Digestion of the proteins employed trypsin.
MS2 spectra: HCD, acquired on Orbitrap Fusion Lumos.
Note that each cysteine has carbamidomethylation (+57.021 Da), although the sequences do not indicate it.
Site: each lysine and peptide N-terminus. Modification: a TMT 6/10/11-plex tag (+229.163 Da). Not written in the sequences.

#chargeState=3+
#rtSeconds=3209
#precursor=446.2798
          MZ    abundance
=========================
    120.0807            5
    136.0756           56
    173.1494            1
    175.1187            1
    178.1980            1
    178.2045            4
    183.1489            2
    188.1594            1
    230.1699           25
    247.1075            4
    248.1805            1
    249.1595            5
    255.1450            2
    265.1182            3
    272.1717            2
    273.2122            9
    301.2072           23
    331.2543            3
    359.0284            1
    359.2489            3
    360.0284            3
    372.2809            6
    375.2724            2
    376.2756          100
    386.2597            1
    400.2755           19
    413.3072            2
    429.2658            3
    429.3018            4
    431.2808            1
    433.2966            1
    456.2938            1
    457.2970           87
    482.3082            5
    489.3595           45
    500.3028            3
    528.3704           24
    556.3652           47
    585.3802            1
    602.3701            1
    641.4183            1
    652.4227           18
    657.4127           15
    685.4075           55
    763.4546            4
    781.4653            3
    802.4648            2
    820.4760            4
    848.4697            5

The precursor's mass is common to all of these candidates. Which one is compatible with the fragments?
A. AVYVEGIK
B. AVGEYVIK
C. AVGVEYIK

Best fit: C

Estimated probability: 99%
Ion assignments: y(1) +K 376.28 | y(2) +I 489.36 | y(3) +Y 652.42 | y(4) +E 781.47 | b(1) +A 301.21 | b(2) +V 400.28 | b(3) +G 457.30 | b(4) +V 556.37 | b(5) +E 685.41 | b(6) +Y 848.47 | y(1)-NH3 359.25 | y(4)-H2O 763.45 | a(1) 273.21 | a(2) 372.28 | a(3) 429.30 | a(4) 528.37 | a(5) 657.41 | a(6) 820.48 | Y immonium 136.08 | whole tag 230.17